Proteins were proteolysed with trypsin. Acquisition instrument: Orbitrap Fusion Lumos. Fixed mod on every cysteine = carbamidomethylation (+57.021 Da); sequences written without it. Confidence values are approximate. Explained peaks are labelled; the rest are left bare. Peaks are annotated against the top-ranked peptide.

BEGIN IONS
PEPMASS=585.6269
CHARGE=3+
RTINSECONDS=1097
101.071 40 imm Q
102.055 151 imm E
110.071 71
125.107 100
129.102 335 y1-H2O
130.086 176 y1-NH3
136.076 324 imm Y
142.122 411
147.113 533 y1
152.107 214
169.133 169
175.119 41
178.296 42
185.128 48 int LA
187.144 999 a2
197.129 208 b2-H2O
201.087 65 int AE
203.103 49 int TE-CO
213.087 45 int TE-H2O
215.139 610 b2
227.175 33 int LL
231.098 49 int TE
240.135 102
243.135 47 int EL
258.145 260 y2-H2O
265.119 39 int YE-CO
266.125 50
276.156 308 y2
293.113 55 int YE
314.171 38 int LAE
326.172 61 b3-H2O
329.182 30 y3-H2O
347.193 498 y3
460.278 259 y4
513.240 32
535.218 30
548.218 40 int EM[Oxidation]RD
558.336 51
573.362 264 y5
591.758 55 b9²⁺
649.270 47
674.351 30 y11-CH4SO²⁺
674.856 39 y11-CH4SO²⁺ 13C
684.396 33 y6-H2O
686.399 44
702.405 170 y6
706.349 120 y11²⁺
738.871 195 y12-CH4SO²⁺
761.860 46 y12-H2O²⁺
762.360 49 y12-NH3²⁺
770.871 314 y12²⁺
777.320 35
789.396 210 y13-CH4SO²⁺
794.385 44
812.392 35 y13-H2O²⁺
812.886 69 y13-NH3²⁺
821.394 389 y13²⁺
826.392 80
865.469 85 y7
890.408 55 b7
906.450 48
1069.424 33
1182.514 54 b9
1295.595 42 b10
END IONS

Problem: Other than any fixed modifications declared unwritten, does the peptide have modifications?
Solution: Yes, namely oxidation on M4.

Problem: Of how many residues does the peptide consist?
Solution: The peptide has 14 residues.

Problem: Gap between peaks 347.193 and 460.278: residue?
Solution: With a residue mass of 113.084, leucine or isoleucine (L/I) matches the gap of 113.085.

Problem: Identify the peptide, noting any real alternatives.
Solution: LTEM[Oxidation]RDQYELLAEK
Posterior probability: 0.99
Competing matches: none found